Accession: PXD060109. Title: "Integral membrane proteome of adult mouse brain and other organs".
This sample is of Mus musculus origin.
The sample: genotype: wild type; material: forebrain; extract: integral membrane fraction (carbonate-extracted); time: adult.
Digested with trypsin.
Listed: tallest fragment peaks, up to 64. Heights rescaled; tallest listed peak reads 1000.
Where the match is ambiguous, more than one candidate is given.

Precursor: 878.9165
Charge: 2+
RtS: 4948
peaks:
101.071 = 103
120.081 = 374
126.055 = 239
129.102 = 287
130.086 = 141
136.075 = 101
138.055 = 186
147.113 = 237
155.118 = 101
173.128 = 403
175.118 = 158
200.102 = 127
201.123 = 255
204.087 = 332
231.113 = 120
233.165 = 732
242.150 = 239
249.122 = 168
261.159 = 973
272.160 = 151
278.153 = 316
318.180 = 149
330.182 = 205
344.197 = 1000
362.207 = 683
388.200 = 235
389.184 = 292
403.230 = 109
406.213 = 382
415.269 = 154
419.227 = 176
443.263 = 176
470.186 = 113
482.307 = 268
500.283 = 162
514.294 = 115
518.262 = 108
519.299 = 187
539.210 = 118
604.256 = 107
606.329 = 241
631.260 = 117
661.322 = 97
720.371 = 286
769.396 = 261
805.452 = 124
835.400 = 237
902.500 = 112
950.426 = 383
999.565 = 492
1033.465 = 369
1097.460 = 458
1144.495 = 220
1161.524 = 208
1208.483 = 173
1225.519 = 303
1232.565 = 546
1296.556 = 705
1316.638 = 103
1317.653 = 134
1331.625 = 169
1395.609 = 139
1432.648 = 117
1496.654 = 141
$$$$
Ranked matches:
1) IFTVAQM(+15.99)DDNSIQMK	confident, 99%
Modifications: oxidation on M7
Molecular formula: C74H121N19O26S2
Monoisotopic mass: 1755.8172 Da
Error: +0.7 ppm
Matched intensity: 72%
Bonds covered: 13 of 14
Stretches of unproven order: I1-F2
Identified fragments:
Imm-Q: 101.071
Imm-F: 120.081
y1-H2O: 129.102
y1-NH3: 130.086
y1: 147.113
int. TV-CO: 173.128
int. AQ: 200.102
int. TV: 201.123
int. FT-H2O: 231.113
a2: 233.165
int. IQ: 242.150
int. FT: 249.122
b2: 261.159
int. TVA: 272.160
y2: 278.153
b3-H2O: 344.197
b3: 362.207
y3-H2O: 388.200
y3-NH3: 389.184
y3: 406.213
int. FTVA: 419.227
b4-H2O: 443.263
y4: 519.299
y10-H2O++: 604.256
y5: 606.329
y6: 720.371
y7: 835.400
y8: 950.426
y9-CH4SO: 1033.465
y9: 1097.460
y10-CH4SO: 1161.524
y10-NH3: 1208.483
y10: 1225.519
y11-CH4SO: 1232.565
y11: 1296.556
y12-CH4SO: 1331.625